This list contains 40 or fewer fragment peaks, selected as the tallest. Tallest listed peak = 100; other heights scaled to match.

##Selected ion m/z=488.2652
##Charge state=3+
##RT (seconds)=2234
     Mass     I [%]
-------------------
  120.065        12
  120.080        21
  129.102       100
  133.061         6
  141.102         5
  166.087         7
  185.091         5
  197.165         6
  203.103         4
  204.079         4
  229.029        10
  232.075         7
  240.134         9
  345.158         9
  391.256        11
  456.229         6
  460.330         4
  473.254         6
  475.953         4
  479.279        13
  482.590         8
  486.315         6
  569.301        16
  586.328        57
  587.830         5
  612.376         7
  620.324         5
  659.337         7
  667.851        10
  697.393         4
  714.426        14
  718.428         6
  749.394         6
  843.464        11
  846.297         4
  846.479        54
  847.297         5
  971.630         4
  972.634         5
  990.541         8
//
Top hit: KC[Carbamidomethyl]ALFEKPRLSN 99%
PTMs: carbamidomethylation on C2 | Calculated monoisotopic mass: 1461.7762 Da | Intensity explained: 39% | Bonds covered: 7 of 11 | Protein: Unconventional myosin-Va (MYO5A, Q9Y4I1) | Protein positions: 534-545 | Protein's organism: Homo sapiens | Measured neutral mass: 1461.774 Da
Labelled peaks: 120.08 = Imm-F; 133.06 = y1; 345.16 = int C[Carbamidomethyl]AL; 456.23 = b4-NH3; 473.25 = b4; 482.59 = precursor-NH3(3+); 569.30 = y5-NH3; 586.33 = y5; 587.83 = y10(2+); 620.32 = b5; 659.34 = y11-NH3(2+); 667.85 = y11(2+); 697.39 = y6-NH3; 714.43 = y6; 843.46 = y7; 990.54 = y8

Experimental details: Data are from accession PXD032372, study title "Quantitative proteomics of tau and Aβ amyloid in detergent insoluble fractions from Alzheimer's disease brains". Derived from Homo sapiens. The sample: material: frontal cortex; clinical group: Alzheimer's disease. Digested with Lys-N. These are HCD spectra acquired on Orbitrap Eclipse.